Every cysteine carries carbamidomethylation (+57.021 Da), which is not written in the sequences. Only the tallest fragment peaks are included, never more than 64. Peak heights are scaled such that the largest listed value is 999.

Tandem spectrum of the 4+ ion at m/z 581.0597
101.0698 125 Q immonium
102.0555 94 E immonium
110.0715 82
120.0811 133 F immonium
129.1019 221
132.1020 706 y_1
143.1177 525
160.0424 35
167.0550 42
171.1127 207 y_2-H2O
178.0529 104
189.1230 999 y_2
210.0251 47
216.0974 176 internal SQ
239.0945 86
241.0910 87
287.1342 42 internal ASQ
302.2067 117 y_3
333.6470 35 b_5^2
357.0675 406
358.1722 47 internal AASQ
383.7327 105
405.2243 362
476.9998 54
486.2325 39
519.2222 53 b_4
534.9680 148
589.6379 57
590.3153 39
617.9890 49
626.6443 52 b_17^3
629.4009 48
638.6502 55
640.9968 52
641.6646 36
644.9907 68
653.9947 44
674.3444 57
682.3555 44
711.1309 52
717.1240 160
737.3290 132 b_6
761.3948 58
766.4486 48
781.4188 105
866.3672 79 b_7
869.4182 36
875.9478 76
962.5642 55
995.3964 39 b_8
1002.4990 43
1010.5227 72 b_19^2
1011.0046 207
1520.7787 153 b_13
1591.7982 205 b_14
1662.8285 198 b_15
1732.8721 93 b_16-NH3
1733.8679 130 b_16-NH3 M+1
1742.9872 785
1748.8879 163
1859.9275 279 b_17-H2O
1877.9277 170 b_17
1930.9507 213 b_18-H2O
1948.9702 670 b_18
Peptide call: KETCFAEEGKKLVAASQAALGL (confident)
Modified residues: only the fixed ones
Calculated mass: 2320.2097 Da
Precursor error: +0.0 ppm
Matched intensity: 53%
Neutral mass: 2320.210 Da

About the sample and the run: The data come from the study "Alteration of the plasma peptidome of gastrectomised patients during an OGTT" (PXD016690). Sample source (organism): Homo sapiens. Sample conditions: material: blood plasma; extract: acetonitrile precipitation and HLB solid-phase extraction (peptides). These are peptides measured without any protease digest. Tandem mass spectra were obtained on Q Exactive.